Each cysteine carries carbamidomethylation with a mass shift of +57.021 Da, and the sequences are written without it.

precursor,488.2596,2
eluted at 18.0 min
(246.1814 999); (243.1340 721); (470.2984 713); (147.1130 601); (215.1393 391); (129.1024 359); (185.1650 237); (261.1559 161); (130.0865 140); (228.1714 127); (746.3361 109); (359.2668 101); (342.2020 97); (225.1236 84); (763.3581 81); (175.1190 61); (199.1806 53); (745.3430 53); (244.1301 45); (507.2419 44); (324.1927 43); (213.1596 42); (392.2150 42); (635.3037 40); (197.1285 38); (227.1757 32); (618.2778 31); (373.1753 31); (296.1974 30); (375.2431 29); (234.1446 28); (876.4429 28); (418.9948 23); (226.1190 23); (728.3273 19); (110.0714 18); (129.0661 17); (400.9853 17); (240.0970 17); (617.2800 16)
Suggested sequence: VIQQDGTSK (0.99)
Mods: none; Elemental formula: C40H70N12O16; Calculated mass: 974.5033 Da; Share of listed intensity explained: 33%; Backbone bonds with an ion: 7 of 8; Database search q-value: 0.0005; Precursor neutral mass: 974.505 Da
Matched peaks: 147.1130: y1 +K, 234.1446: y2 +S, 392.2150: y4 +GT, 507.2419: y5 +D, 635.3037: y6 +Q, 763.3581: y7 +Q, 876.4429: y8 +I, 213.1596: b2 +VI, 129.1024: y1-H2O, 130.0865: y1-NH3, 618.2778: y6-NH3, 745.3430: y7-H2O, 746.3361: y7-NH3, 373.1753: y7-H2O++, 324.1927: b3-NH3, 185.1650: a2

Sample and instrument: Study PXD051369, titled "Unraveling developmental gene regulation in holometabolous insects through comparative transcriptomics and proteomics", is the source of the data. Sample species: Bombyx mori. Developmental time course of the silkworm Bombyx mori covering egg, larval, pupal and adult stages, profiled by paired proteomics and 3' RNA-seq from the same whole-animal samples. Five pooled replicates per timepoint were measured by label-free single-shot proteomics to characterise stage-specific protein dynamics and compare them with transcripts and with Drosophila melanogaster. The sample: material: whole animal; time: egg, freshly laid (white); stage: egg. The peptides come from proteins digested with trypsin. The spectra come from Orbitrap Exploris 480, and fragmentation was by HCD.